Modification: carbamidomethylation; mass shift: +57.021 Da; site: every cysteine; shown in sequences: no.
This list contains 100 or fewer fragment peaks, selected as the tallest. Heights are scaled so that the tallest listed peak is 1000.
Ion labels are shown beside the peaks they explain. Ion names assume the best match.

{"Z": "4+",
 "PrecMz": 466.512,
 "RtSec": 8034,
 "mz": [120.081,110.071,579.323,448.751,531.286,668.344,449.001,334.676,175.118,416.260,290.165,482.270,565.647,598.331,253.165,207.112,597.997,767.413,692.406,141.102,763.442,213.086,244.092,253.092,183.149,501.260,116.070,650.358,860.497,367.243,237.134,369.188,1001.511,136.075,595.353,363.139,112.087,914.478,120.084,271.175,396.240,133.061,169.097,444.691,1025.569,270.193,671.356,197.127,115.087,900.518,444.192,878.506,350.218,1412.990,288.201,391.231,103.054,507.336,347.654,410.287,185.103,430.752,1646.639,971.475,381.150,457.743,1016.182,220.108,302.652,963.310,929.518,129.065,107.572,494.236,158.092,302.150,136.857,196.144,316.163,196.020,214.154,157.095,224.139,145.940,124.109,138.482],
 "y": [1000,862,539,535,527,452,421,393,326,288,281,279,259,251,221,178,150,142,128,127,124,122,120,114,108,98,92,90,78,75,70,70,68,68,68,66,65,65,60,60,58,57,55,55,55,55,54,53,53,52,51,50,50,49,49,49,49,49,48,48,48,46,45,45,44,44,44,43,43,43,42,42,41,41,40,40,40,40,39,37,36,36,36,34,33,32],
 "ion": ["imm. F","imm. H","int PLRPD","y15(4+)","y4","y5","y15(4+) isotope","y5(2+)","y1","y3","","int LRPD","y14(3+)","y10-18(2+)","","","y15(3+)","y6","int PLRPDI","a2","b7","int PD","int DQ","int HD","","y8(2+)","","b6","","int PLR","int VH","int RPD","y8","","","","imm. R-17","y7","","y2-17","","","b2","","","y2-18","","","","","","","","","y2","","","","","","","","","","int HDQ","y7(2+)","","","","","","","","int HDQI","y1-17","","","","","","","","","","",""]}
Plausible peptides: {"APLRPDIVSFVHDQIR": "99%"}
Modified residues: none
Elemental formula: C84H135N25O23
Calculated mass: 1862.0163 Da
Explained intensity: 73%
Bond coverage: 12 of 15
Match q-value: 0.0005

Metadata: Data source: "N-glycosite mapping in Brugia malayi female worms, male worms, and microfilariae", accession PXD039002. Sample organism: Brugia malayi. Experimental condition: material: microfilariae; time: microfilariae; treatment: PNGase F deglycosylation in 18O water; extract: total tryptic peptides (no enrichment). Enzyme: trypsin. Spectra from Q Exactive, fragmentation method HCD.